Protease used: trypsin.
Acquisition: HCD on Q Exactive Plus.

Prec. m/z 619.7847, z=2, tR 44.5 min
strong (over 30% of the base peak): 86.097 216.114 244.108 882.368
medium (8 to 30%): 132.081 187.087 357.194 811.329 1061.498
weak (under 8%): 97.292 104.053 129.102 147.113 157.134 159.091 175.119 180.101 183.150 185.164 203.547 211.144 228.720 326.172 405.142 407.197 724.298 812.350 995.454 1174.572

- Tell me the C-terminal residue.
  Lysine (K).

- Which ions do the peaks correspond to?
  y1 +K at 147.11 | y3 +ME at 407.20 | y6 +AMD at 724.30 | y7 +S at 811.33 | y8 +A at 882.37 | y9 +I at 995.45 | b2 +GW at 244.11 | b3 +I at 357.19 | y1-H2O at 129.10 | a2 at 216.11 | internal SAMD at 405.14 | imm L/I at 86.10 | imm M at 104.05 | imm W at 159.09

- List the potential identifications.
  GWIASAMDMEK
Est. probability: 90%